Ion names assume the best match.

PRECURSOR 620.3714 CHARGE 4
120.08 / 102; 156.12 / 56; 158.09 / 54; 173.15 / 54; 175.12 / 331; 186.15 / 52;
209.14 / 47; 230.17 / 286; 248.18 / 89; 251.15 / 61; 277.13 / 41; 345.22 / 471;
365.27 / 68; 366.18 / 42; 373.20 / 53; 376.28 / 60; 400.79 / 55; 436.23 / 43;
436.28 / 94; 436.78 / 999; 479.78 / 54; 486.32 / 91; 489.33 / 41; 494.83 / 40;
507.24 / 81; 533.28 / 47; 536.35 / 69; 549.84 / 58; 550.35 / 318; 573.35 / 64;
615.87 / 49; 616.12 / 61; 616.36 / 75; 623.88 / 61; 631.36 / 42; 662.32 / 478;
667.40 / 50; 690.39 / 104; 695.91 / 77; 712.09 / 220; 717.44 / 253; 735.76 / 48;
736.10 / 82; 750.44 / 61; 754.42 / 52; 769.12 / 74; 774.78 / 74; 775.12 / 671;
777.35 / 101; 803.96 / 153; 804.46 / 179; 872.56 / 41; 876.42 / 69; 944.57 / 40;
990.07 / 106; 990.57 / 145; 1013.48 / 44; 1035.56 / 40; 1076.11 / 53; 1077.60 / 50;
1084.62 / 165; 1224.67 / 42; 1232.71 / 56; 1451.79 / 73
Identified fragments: y1 +R 175.12; y3 +AV 345.22; y9^2+ 573.35; y10 +S 1232.71; y11^2+ +F 690.39; y12^2+ +Q 754.42; y13^2+ +V 803.96; b4 872.56; b4^2+ 436.78; b5^2+ +V 486.32; b6^2+ +Q 550.35; b7^2+ +F 623.88; b8^2+ +S 667.40; b9^2+ +G 695.91; b14^3+ 712.09; b15^3+ +A 735.76; y1-NH3 158.09; y7-NH3^2+ 479.78; parent-H2O^4+ 615.87; parent-NH3^4+ 616.12; TK[TMT6plex]GD internal 631.36; Imm-F 120.08; tag ion 230.17; parent-NH3^4+ 13C 616.36; b15^3+ 13C 736.10; y13^2+ 13C 804.46
Sequences that fit:
1) [TMT6plex]-GK[TMT6plex]LDVQFSGLTK[TMT6plex]GDAVR (confidence 99%)
Mods: a TMT 6/10/11-plex tag on the N-terminus, a TMT 6/10/11-plex tag on K2 and a TMT 6/10/11-plex tag on K12 | Elemental formula: C102[13C]12H191N26[15N]3O31 | Calculated monoisotopic mass: 2477.4574 Da | Share of listed intensity explained: 53% | Bonds covered: 9 of 16 | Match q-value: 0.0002 | Order not shown by the fragments: G1-D4, L10-D14

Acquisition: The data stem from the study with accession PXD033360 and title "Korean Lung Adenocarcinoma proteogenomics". organism=Homo sapiens. Recorded for this sample: material: lung tissue; clinical group: never-smoker lung adenocarcinoma without EGFR or ALK alteration; extract: tryptic peptides, high-pH reversed-phase fraction, global proteome; fraction: 21. Proteins were subjected to digestion with trypsin. Note that the data were acquired on Q Exactive with HCD fragmentation.